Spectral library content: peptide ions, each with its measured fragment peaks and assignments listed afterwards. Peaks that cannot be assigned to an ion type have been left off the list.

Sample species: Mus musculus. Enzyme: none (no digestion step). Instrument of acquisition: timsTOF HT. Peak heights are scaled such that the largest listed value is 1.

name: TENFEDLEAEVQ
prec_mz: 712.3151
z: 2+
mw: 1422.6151
ms2:
- [246.144, 1.000, "y2"]
- [345.139, 0.616, "b3"]
- [357.178, 0.409, "y3-H2O"]
- [375.185, 0.385, "y3"]
- [392.146, 0.327, "FED internal"]
- [446.227, 0.753, "y4"]
- [492.210, 0.562, "b4"]
- [621.251, 0.884, "b5"]
- [718.265, 0.249, "b6-H2O"]
- [736.281, 0.747, "b6"]
- [831.346, 0.289, "b7-H2O"]
- [832.350, 0.322, "b7-NH3"]
- [849.362, 0.993, "b7"]
- [960.400, 0.513, "b8-H2O"]
- [978.403, 0.365, "b8"]
- [1032.426, 0.256, "b9-NH3"]
- [1049.445, 0.396, "b9"]
- [1178.474, 0.571, "b10"]
Confidence: 0.99

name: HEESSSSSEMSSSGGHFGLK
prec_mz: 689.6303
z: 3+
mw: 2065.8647
ms2:
- [267.107, 0.149, "b2"]
- [317.218, 0.176, "y3"]
- [320.121, 0.123, "b6-H2O^2"]
- [396.152, 0.145, "b3"]
- [401.715, 0.228, "y8^2"]
- [407.155, 0.179, "b8-H2O^2"]
- [445.229, 0.304, "y9^2"]
- [464.289, 0.259, "y4"]
- [471.676, 0.399, "b9-H2O^2"]
- [480.681, 0.151, "b9^2"]
- [483.186, 0.113, "b4"]
- [488.747, 0.364, "y10^2"]
- [546.200, 0.093, "b10^2"]
- [552.208, 0.146, "b5-H2O"]
- [554.267, 0.192, "y11^2"]
- [570.217, 0.197, "b5"]
- [580.716, 0.135, "b11-H2O^2"]
- [601.345, 0.096, "y5"]
- [639.237, 0.237, "b6-H2O"]
- [657.248, 0.215, "b6"]
- [658.368, 0.198, "y6"]
- [715.389, 0.637, "y7"]
- [726.270, 0.335, "b7-H2O"]
- [744.281, 0.384, "b7"]
- [802.300, 0.142, "b16^2"]
- [802.421, 0.664, "y8"]
- [813.302, 0.518, "b8-H2O"]
- [831.312, 0.355, "b8"]
- [889.453, 0.671, "y9"]
- [942.344, 0.244, "b9-H2O"]
- [960.354, 1.000, "b9"]
- [976.485, 0.836, "y10"]
- [1091.394, 0.200, "b10"]
- [1107.527, 0.239, "y11"]
Confidence: 0.99

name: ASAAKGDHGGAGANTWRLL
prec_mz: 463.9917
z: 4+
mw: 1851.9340
ms2:
- [294.187, 0.117, "y4^2"]
- [401.285, 0.393, "y3"]
- [426.703, 0.198, "b10^2"]
- [453.215, 0.153, "b11-H2O^2"]
- [462.225, 0.135, "b11^2"]
- [490.737, 0.170, "b12^2"]
- [526.250, 0.187, "b13^2"]
- [587.369, 1.000, "y4"]
- [601.294, 0.154, "b7"]
- [688.418, 0.634, "y5"]
- [710.359, 0.113, "a8"]
- [738.360, 0.105, "b8"]
- [768.379, 0.099, "y15-NH3^2"]
- [785.417, 0.158, "y6-NH3"]
- [803.919, 0.112, "y16-NH3^2"]
Confidence: 0.99